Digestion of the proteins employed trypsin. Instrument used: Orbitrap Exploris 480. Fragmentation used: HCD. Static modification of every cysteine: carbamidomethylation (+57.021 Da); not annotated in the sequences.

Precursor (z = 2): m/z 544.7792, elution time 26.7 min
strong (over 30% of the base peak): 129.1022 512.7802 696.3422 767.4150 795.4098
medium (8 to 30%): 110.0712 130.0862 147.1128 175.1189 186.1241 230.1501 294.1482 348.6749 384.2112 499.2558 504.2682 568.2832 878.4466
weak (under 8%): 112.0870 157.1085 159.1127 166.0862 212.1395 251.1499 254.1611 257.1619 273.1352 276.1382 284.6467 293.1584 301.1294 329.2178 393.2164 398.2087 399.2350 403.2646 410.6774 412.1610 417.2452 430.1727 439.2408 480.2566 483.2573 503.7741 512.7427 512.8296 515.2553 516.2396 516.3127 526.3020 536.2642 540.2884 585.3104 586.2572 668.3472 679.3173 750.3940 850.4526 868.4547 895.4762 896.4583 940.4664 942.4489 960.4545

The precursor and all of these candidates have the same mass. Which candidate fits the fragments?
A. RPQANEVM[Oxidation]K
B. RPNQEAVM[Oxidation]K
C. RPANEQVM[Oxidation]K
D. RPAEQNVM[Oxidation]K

(C)

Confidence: 99%
Peak assignments: 512.7802 precursor-CH4SO++, 696.3422 b6, 767.4150 a7, 129.1022 y1-H2O, 795.4098 b7, 230.1501 y2-CH4SO, 147.1128 y1, 568.2832 b5, 294.1482 y2, 130.0862 y1-NH3, 348.6749 b6++, 878.4466 b8-CH4SO, 942.4489 b8, 536.2642 precursor-NH3++, 284.6467 b5++, 439.2408 b4, 668.3472 a6, 398.2087 b7++, 868.4547 y8-CH4SO, 540.2884 a5, 276.1382 y2-H2O, 329.2178 y3-CH4SO, 112.0870 Imm-R-NH3, 393.2164 y3, 254.1611 b2, 679.3173 b6-NH3